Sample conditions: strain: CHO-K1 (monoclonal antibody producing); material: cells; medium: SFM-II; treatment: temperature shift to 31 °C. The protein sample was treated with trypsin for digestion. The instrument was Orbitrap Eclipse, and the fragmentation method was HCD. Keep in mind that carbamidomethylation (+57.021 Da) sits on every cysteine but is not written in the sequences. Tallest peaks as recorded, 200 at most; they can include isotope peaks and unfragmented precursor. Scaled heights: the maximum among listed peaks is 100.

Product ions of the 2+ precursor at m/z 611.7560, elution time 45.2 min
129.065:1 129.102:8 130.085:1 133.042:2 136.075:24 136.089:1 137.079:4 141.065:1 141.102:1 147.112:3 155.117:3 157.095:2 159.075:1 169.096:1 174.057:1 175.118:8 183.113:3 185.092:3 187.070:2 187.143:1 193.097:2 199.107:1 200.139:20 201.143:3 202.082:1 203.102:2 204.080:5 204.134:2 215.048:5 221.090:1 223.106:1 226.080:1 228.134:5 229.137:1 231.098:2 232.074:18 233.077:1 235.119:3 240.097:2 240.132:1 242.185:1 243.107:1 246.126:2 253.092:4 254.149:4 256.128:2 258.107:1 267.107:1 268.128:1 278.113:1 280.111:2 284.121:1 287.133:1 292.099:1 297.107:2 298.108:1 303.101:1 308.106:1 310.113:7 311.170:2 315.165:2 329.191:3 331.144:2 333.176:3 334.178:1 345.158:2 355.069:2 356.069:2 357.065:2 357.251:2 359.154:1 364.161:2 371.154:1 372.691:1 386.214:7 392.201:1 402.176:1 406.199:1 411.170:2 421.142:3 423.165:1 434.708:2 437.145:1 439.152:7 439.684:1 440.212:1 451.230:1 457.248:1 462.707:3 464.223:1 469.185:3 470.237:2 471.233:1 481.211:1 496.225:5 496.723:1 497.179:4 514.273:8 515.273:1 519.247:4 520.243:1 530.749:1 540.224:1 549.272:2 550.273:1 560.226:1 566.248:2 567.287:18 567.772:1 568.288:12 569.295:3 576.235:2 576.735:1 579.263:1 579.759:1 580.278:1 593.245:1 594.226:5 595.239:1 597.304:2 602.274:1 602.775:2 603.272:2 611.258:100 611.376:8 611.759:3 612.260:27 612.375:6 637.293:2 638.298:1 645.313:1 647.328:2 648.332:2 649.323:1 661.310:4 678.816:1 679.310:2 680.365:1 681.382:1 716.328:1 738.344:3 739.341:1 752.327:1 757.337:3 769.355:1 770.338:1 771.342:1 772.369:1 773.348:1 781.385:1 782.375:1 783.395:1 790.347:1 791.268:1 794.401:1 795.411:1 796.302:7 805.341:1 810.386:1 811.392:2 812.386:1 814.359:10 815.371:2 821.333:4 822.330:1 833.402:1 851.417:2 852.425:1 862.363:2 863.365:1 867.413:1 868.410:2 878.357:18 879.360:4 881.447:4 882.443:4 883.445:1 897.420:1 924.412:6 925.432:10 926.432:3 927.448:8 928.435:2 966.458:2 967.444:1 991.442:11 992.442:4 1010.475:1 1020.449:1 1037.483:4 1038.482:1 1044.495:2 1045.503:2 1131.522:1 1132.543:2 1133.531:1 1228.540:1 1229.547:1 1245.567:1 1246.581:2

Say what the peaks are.
b2 232.07, y9 878.36, y10 991.44, y9-CH4SO 814.36, y1 175.12, y6 514.27, y10-CH4SO 927.45, y4 386.21, a2 204.08, y10 2+ 496.23, y7 661.31, y9 iso1 879.36, y10 iso1 992.44, y8 821.33, y8-CH4SO 757.34, y3 329.19, parent 2+ 611.76, b3 345.16, y8 2+ 411.17, CLG internal 331.14, C(cam) immonium 133.04, y7-CH4SO 597.30, y11 2+ 576.24, y5 457.25, y9 2+ 439.68, y10 2+ iso1 496.72, parent-CH4SO 2+ 579.76, y8 iso1 822.33, y10-CH4SO 2+ 464.22, y6 iso1 515.27, b2 iso1 233.08, b4 402.18, y11 2+ iso1 576.74

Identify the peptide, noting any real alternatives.
ACLGCM(ox)GAGPGR
How sure: 0.99

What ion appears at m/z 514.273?
The peak at m/z 514.273 is the ion y6, which here means the last 6 residues (GAGPGR), charge 1+.

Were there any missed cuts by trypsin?
Missed sites: 0.